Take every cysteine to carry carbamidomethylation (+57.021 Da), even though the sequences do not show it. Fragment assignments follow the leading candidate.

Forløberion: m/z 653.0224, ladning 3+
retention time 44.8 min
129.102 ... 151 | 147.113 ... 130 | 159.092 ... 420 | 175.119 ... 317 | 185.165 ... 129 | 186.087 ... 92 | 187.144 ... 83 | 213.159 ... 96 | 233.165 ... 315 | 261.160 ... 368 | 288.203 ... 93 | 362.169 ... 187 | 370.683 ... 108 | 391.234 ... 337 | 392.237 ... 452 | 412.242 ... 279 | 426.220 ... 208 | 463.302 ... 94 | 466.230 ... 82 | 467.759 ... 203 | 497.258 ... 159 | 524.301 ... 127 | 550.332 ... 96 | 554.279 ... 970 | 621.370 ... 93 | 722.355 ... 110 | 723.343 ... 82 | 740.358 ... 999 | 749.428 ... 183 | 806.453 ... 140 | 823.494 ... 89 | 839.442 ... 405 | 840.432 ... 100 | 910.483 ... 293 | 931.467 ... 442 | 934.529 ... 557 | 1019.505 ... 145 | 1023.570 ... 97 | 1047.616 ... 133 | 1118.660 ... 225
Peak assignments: 740.36 (y7) | 554.28 (y6) | 159.09 (immonium W) | 175.12 (y1) | 426.22 (y4) | 467.76 (b9^2) | 362.17 (y7-NH3^2) | 749.43 (b7) | 497.26 (y5) | 806.45 (b8) | 185.17 (a2) | 524.30 (b10^2) | 370.68 (y7^2) | 550.33 (b5) | 213.16 (b2) | 463.30 (b4) | 621.37 (b6) | 186.09 (QG internal)
Interpretation: VLLHSAQGQLAVWGAGGHR
Estimated probability: 0.99
Mods: none
Molecular formula: C87H137N29O23
Calculated monoisotopic mass: 1956.0442 Da
Matched intensity: 48%
Protein's organism: Homo sapiens
Residues the ladder does not order: V1-L2, L3-H4, A11-V12, G16-H18

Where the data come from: Derived from Homo sapiens. Proteolysis was carried out with trypsin. The peptide ions were fragmented by HCD.